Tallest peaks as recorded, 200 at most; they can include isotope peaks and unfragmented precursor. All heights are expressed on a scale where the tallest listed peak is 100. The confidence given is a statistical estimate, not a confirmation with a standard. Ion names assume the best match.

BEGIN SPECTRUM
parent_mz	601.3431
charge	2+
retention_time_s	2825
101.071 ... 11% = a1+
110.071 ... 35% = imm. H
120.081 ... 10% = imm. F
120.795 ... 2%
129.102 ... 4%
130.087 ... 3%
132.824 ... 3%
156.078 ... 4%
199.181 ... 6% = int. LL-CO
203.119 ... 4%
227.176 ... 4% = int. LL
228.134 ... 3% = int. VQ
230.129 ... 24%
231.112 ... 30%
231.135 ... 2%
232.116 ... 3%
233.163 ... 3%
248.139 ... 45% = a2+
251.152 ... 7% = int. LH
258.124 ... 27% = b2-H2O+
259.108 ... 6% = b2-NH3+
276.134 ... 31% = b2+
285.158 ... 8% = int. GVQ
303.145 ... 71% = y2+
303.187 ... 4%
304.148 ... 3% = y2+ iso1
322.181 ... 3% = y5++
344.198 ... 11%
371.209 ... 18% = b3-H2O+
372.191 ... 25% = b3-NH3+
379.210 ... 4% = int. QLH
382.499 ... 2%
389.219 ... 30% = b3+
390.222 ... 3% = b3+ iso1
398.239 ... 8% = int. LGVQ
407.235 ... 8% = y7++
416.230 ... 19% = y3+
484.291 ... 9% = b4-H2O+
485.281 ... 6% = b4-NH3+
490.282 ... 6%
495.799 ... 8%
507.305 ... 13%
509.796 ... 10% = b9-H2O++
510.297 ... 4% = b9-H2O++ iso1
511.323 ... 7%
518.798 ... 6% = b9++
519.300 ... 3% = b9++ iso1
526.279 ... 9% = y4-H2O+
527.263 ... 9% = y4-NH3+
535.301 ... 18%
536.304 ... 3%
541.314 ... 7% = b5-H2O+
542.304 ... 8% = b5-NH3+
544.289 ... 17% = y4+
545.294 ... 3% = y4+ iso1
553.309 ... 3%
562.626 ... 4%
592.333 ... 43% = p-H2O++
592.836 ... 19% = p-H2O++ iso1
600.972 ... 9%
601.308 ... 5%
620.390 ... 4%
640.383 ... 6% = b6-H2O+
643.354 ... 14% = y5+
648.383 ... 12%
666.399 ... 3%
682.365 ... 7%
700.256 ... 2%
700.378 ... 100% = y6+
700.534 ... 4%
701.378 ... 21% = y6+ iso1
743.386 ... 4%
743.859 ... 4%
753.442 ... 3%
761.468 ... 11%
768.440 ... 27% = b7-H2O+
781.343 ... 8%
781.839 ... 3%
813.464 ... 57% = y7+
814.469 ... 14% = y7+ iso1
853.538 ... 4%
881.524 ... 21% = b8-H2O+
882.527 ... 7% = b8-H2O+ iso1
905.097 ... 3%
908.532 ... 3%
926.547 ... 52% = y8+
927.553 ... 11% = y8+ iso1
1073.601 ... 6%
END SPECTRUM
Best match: QFLLGVQLHF
P(correct): 0.99
Competing matches: n/a
Mods: none | Molecular formula: C59H88N14O13 | Theoretical neutral mass: 1200.6655 Da | Error: +5.1 ppm | Species: Cellulophaga lytica | Neutral mass: 1200.672 Da

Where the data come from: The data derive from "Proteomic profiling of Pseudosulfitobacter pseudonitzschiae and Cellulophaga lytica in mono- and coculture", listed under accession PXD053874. The study's record names Cellulophaga lytica and Pseudosulfitobacter pseudonitzschiae. Experimental condition: material: cells from agar colonies; medium: RMAR agar (1.2% agar). Enzyme: trypsin. Precursors were fragmented using HCD; instrument: Orbitrap Exploris 480.